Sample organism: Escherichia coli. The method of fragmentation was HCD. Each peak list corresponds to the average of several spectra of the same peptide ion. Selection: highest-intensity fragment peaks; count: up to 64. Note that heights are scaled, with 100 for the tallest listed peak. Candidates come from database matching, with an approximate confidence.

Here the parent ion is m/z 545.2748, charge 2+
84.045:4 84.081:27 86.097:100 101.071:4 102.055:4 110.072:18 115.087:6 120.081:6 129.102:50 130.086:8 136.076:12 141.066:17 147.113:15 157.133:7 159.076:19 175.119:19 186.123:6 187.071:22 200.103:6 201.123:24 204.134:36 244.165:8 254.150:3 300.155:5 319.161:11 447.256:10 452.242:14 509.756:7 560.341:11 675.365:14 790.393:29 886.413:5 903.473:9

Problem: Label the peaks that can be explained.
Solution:
147.113	y1 +K
204.134	y2 +G
319.161	y3 +D
447.256	y4 +K
560.341	y5 +I
675.365	y6 +D
790.393	y7 +D
903.473	y8 +L
452.242	y8(2+)
509.756	y9(2+) +D
187.071	b2 +AD
300.155	b3 +L
886.413	b8
129.102	y1-18
130.086	y1-17
186.123	y2-18
159.076	a2
84.081	imm. K-17
86.097	imm. L/I

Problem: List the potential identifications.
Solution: ADLDDIKDGK
Match confidence: high
Competing matches: -

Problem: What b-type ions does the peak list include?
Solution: b2, b3 and b8.

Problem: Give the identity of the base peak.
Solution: The peak at m/z 86.097 is assigned to imm. L/I, which represents the immonium ion of leucine or isoleucine.